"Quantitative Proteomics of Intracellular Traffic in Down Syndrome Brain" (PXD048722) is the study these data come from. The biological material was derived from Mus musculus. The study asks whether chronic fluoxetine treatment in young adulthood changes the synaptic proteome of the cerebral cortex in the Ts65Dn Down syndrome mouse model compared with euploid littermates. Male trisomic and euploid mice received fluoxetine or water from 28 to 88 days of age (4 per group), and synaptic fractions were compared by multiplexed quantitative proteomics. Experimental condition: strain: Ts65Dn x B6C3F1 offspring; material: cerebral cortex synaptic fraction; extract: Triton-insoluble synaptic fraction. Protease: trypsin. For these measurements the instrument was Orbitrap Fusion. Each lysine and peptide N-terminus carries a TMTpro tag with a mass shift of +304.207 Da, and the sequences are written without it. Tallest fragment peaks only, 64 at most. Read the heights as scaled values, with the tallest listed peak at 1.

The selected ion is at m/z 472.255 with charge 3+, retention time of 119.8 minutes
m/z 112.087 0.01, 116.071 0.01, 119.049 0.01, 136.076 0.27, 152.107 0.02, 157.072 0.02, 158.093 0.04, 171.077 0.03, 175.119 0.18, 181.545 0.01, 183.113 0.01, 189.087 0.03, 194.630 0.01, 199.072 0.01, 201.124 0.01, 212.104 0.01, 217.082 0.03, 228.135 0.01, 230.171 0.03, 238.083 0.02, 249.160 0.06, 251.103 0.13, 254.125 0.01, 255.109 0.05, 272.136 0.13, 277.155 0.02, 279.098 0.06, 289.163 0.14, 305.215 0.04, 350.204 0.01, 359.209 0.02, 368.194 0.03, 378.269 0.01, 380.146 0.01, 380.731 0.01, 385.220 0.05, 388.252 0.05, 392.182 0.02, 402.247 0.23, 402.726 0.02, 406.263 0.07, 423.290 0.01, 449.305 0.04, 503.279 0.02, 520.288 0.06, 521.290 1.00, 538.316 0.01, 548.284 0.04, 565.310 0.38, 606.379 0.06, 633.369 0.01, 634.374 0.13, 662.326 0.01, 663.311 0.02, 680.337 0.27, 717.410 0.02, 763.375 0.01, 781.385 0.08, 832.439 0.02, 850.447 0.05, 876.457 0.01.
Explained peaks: 175.12 [y1 +R] | 289.16 [y2 +N] | 402.25 [y3 +L] | 565.31 [y4 +Y] | 680.34 [y5 +D] | 781.39 [y6 +T] | 406.26 [b1 +T] | 521.29 [b2 +D] | 634.37 [b3 +L] | 850.45 [b5 +TD] | 158.09 [y1-NH3] | 272.14 [y2-NH3] | 385.22 [y3-NH3] | 548.28 [y4-NH3] | 662.33 [y5-H2O] | 663.31 [y5-NH3] | 763.38 [y6-H2O] | 876.46 [y7-H2O] | 503.28 [b2-H2O] | 717.41 [b4-H2O] | 832.44 [b5-H2O] | 378.27 [a1] | 606.38 [a3] | 189.09 [internal-TD-CO] | 199.07 [internal-TD-H2O] | 217.08 [internal-TD] | 228.14 [internal-LN] | 249.16 [internal-YL-CO] | 251.10 [internal-DY-CO] | 277.16 [internal-YL] | 279.10 [internal-DY] | 380.15 [internal-TDY] | 392.18 [internal-DYL] | 112.09 [immonium R-NH3] | 136.08 [immonium Y] | 305.22 [cleaved tag]
Putative peptide: TDLTDYLNR
Probability: 0.99
Mods: only the fixed ones
Calculated mass: 1413.7424 Da
Matched intensity: 87%
Bond coverage: 8 of 8
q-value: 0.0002
Species: Mus musculus
Measured neutral mass: 1413.743 Da
Order not fixed by the main ion series: none